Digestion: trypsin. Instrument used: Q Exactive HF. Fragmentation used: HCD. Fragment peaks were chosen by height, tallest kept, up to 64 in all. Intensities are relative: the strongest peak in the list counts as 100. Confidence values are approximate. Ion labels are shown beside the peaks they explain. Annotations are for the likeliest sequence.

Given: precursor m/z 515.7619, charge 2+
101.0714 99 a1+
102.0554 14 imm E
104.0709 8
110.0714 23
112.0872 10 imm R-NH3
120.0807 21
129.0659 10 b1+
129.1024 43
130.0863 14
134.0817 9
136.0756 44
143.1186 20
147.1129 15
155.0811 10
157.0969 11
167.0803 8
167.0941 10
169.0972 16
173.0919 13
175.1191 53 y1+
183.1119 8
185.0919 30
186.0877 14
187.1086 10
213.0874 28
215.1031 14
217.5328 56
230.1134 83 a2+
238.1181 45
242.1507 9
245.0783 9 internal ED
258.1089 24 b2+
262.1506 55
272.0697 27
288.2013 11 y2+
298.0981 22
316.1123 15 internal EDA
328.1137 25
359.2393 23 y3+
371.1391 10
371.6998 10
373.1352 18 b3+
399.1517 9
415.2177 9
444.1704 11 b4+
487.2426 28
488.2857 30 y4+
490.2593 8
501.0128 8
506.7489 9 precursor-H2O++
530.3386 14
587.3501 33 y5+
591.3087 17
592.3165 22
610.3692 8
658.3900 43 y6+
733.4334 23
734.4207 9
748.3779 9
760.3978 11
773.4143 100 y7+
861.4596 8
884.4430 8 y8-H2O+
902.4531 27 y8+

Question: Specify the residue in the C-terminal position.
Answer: Arginine (R)

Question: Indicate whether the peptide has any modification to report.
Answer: Yes. On the peptide: carbamidomethylation on the N-terminus.

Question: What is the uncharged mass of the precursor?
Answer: It is 1029.509 Da, since (m/z − 1.00728) × 2 gives that value.

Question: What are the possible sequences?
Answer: [+57.0215]-AEDAVEAIR
ID confidence: 85%
Alternatives: something else (confidence 15%)